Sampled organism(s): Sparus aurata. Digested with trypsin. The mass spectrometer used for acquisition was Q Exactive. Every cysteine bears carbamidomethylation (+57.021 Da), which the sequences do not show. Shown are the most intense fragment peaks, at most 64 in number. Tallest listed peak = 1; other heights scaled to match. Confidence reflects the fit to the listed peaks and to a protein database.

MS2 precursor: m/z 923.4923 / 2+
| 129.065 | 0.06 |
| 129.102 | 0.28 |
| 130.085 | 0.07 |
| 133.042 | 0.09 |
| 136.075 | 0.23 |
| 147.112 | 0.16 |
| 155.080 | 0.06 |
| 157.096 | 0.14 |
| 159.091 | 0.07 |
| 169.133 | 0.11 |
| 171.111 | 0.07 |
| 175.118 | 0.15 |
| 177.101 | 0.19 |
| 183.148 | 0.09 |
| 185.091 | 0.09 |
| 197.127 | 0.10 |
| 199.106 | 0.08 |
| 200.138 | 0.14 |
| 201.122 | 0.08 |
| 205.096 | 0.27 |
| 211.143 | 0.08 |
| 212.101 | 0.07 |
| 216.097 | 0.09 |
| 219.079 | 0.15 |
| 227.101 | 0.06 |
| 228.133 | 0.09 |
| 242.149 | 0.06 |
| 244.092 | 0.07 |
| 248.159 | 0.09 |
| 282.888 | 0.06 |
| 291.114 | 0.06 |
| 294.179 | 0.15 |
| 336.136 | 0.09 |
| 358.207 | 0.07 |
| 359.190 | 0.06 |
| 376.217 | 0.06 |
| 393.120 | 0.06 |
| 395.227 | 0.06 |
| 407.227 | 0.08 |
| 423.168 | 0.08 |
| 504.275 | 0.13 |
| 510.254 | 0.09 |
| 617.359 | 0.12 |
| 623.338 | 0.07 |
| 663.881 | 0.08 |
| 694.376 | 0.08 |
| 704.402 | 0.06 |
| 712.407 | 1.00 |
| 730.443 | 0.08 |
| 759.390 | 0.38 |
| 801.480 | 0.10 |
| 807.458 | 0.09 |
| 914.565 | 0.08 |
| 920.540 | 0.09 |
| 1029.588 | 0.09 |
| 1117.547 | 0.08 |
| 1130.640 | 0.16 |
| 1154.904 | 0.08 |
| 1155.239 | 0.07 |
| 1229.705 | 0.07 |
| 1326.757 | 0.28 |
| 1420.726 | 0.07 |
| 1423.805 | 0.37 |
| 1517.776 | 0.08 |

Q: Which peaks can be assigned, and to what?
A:
147.11  y1
248.16  y2
376.22  y3
504.28  y4
617.36  y5
730.44  y6
801.48  y7
914.57  y8
1029.59  y9
1130.64  y10
1229.71  y11
1326.76  y12
663.88  y12^2
1423.81  y13
712.41  y13^2
205.10  b2
336.14  b3
423.17  b4
129.10  y1-H2O
130.09  y1-NH3
358.21  y3-H2O
359.19  y3-NH3
177.10  a2
157.10  int. SP-CO
169.13  int. PV-CO
185.09  int. SP
197.13  int. PV
201.12  int. VT
219.08  int. MS
242.15  int. LQ
294.18  int. PPV
395.23  int. PPVT
510.25  int. PPVTD
623.34  int. PPVTDI

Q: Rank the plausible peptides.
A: GFMSPPVTDIALLQQTK (confident)

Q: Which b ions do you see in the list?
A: b2, b3 and b4.

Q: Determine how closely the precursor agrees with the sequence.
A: m/z calculated: 923.4926. Resulting error: -0.3 ppm.